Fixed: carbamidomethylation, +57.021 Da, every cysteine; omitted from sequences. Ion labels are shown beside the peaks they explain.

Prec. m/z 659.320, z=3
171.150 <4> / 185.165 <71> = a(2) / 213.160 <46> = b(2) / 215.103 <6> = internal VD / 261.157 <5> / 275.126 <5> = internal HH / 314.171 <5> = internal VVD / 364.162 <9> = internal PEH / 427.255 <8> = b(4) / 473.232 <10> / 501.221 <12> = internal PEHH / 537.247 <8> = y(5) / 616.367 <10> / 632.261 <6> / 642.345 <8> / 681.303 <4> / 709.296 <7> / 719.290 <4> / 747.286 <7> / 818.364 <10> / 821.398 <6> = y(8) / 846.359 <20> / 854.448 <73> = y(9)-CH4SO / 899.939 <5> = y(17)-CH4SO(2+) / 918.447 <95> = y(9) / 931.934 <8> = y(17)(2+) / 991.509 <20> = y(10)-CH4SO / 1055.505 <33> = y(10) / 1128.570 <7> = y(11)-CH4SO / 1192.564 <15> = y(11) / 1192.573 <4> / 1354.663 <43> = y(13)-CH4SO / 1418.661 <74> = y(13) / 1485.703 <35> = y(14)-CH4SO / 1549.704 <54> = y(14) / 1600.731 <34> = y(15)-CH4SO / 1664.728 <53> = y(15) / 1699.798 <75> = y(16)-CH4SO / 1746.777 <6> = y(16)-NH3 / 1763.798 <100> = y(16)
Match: LVVDMPEHHPGNLGGTM[+15.9949]R, 0.99
Chemical formula: C83H134N26O26S2
Calculated monoisotopic mass: 1974.9404 Da
Intensity explained: 90%
Source protein: CTP synthase (LOC113507725, A0A7E5X1B5)
Protein positions: 436-453
Protein's organism: Trichoplusia ni
Observed mass: 1974.938 Da
Order taken from the database: P6-E7, G11-L13, G14-R18

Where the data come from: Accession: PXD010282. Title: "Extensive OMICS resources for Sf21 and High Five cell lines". Organisms in this study: Spodoptera frugiperda and Trichoplusia ni. Conditions of this sample: strain: High Five; material: cells; extract: tryptic peptides, high pH reversed-phase prefractionated; method: MaxQuant Andromeda peak list, HCD FTMS. Proteins were proteolysed with trypsin. The peak lists were processed by MaxQuant, which moves fragments of known charge to their 1+ m/z.